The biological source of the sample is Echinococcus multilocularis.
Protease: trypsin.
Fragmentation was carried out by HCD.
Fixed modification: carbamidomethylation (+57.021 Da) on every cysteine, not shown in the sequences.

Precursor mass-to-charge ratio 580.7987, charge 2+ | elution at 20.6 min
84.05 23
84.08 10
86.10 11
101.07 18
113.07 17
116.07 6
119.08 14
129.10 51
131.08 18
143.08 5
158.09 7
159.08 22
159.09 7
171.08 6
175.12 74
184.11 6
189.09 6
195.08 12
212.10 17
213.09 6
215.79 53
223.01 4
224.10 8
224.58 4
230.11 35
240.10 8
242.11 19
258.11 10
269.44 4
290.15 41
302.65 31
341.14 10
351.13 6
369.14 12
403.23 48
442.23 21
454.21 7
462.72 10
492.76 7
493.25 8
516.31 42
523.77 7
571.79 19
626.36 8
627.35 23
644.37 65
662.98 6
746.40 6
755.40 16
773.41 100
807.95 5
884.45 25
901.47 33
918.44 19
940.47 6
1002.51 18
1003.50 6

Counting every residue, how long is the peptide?
The peptide has 10 residues.

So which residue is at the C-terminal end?
The residue is arginine (R).

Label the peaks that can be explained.
175.12 = y1 +R | 290.15 = y2 +D | 403.23 = y3 +L | 516.31 = y4 +L | 644.37 = y5 +Q | 773.41 = y6 +E | 901.47 = y7 +Q | 1002.51 = y8 +T | 159.08 = b2 +AS | 158.09 = y1-17 | 626.36 = y5-18 | 627.35 = y5-17 | 755.40 = y6-18 | 884.45 = y7-17 | 442.23 = y7-18(2+) | 492.76 = y8-18(2+) | 493.25 = y8-17(2+) | 242.11 = b3-18 | 131.08 = a2 | 571.79 = prec-18(2+) | 171.08 = int ST-18 | 189.09 = int ST | 212.10 = int TQ-18 | 230.11 = int TQ | 240.10 = int QE-18 | 258.11 = int QE | 84.05 = imm(E-18) | 86.10 = imm(L/I) | 101.07 = imm(Q)

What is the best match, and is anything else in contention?
1) ASTQEQLLDR 0.99

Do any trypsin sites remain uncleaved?
Missed sites: 0.

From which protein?
Huntingtin interacting protein 1 (EmuJ_000728100, A0A068Y8Z2), residues 363 to 372.